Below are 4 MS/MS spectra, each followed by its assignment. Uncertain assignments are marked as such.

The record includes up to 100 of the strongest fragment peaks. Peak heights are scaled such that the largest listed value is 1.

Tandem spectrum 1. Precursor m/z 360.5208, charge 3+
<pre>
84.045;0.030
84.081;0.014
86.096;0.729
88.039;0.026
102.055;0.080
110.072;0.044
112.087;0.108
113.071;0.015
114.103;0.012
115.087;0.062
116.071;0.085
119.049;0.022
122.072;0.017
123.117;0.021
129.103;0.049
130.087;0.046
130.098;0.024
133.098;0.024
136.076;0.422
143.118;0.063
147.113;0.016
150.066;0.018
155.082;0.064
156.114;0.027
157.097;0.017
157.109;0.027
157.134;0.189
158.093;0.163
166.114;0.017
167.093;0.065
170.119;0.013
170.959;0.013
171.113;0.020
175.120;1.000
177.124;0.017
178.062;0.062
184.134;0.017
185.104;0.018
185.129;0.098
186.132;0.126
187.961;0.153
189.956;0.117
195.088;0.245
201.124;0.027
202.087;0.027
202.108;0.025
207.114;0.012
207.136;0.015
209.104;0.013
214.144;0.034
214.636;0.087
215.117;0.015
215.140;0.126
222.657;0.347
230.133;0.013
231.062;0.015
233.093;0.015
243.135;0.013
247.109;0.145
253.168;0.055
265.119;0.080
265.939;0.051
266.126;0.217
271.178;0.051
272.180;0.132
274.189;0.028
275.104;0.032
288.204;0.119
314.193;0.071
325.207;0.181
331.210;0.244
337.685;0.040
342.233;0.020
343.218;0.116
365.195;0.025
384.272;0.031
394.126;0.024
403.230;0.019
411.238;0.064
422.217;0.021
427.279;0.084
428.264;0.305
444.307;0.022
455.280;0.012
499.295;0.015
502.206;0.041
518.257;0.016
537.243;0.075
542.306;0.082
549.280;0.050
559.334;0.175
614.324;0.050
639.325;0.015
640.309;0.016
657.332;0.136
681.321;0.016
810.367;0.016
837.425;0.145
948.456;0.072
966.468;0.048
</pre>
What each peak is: no ion series assigned
Putative peptide: not identified
Measured neutral mass: 1078.541 Da

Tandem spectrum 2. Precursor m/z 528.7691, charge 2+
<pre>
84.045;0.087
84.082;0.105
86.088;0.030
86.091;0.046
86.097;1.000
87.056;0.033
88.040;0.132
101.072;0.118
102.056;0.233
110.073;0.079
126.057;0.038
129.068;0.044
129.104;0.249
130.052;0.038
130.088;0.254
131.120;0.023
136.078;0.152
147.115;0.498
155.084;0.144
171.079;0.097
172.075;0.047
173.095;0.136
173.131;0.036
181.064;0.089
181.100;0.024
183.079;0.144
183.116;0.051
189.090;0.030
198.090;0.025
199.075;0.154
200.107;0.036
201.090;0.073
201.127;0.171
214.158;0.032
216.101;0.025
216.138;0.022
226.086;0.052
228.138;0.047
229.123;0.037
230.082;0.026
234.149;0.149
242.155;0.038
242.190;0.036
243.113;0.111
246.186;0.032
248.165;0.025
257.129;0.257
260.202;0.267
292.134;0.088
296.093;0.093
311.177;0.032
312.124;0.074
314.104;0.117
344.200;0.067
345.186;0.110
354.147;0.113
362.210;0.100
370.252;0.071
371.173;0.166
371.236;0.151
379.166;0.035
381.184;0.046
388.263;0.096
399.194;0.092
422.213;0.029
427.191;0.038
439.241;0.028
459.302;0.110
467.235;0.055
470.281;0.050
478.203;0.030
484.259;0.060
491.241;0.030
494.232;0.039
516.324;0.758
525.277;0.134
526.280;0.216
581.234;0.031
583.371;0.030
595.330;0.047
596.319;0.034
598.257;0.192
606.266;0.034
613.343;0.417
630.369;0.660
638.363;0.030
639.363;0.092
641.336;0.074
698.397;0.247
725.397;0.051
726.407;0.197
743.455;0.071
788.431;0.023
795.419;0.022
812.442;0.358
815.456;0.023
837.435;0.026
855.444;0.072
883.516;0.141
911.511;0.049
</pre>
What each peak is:
y1 147.115
y2 260.202
y3 388.263
y4 459.302
y5 516.324
y6 630.369
y7 743.455
b2 199.075
b3 314.104
b4 427.191
b6 598.257
y1-18 129.104
y1-17 130.088
y2-18 242.190
y3-18 370.252
y3-17 371.236
y6-17 613.343
b2-18 181.064
b3-18 296.093
b6-17 581.234
a1 102.056
a2 171.079
a4 399.194
internal GA 129.068
internal NG 172.075
internal AQ 200.107
internal DL-28 201.127
internal QI-28 214.158
internal LN 228.138
internal DL 229.123
internal QI 242.155
internal NGA 243.113
internal GAQ 257.129
internal NGAQ 371.173
imm(E-18) 84.045
imm(K-17) 84.082
imm(L/I) 86.097
imm(N) 87.056
imm(D) 88.040
imm(Q) 101.072
Putative peptide: ES(-18.01)DLNGAQIK
Conf.: uncertain, 55%
Could also be: E(-18.01)SDLNGAQIK, outside chance, 30%
Measured neutral mass: 1055.524 Da

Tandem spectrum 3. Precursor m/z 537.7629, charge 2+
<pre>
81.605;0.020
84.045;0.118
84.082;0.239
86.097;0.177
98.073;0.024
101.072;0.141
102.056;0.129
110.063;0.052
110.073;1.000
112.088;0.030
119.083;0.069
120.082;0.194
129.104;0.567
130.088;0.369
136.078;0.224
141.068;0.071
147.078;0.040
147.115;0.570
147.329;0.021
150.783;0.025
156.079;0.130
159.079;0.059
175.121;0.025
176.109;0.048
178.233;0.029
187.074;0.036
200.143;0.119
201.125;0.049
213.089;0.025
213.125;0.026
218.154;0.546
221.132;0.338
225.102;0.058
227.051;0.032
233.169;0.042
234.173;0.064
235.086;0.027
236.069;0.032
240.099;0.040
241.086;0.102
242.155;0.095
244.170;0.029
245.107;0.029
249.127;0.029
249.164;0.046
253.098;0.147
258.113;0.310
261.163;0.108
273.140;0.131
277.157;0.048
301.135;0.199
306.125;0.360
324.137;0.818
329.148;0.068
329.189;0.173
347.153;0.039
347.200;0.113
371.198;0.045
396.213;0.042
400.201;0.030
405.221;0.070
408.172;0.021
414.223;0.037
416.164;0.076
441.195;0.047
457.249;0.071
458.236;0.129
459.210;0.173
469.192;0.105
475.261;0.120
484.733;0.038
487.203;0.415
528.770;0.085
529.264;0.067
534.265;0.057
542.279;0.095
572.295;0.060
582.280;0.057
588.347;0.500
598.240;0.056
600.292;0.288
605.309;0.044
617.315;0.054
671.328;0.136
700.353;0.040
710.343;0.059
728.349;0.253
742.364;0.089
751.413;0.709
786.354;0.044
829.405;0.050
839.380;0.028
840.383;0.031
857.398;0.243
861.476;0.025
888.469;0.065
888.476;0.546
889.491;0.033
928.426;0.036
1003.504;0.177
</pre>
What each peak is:
y1 147.115
y2 218.154
y3 347.200
y4 475.261
y5 588.347
y6 751.413
y7 888.469
y8 1003.504
b2 187.074
b3 324.137
b4 487.203
b5 600.292
b6 728.349
b7 857.398
b8 928.426
y1-18 129.104
y1-17 130.088
y2-18 200.143
y2-17 201.125
y3-18 329.189
y4-18 457.249
y4-17 458.236
b3-18 306.125
b4-18 469.192
b5-18 582.280
b6-18 710.343
b7-18 839.380
a2 159.079
a4 459.210
a5 572.295
a6 700.353
a7 829.405
precursor-18^2 528.770
precursor-17^2 529.264
internal DH-28 225.102
internal QE-18 240.099
internal LQ 242.155
internal YL-28 249.164
internal DH 253.098
internal QE 258.113
internal HY-28 273.140
internal YL 277.157
internal HY 301.135
internal QEA 329.148
internal LQE 371.198
internal YLQ 405.221
internal HYL 414.223
internal DHY 416.164
internal YLQE 534.265
internal HYLQ 542.279
imm(E-18) 84.045
imm(K-17) 84.082
imm(L/I) 86.097
imm(Q) 101.072
imm(E) 102.056
imm(H) 110.073
imm(Y) 136.078
Putative peptide: ADHYLQEAK
Conf.: secure, 99%
Modified residues: none
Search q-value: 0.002
Measured neutral mass: 1073.511 Da

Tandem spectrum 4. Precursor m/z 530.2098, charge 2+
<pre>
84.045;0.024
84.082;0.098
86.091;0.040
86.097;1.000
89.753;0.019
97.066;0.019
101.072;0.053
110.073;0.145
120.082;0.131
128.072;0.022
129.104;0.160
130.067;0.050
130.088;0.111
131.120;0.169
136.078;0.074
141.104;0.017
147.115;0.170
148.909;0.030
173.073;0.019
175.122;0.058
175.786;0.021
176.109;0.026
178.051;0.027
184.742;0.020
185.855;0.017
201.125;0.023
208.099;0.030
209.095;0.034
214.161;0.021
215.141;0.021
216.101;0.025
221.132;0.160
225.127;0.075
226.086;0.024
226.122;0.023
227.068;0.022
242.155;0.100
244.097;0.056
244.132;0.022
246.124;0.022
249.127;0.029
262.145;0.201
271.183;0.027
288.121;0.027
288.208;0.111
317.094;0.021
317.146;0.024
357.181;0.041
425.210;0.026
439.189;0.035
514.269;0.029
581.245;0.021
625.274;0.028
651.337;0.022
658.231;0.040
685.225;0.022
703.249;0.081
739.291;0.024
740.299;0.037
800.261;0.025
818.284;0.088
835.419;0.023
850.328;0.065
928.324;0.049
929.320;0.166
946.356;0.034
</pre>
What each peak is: no ion series assigned
Putative peptide: unknown
Measured neutral mass: 1058.405 Da

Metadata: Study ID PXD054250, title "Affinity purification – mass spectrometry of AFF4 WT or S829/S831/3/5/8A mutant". Origin (species): Homo sapiens. The sample: strain: HEK293T; material: cells; treatment: insulin; dose: 100 nM; time: 30 min; extract: anti-FLAG immunoprecipitation. The proteins had been digested by trypsin. Data acquired on Orbitrap Fusion Lumos. Fragments with a clear isotope pattern were recalculated as singly charged ions.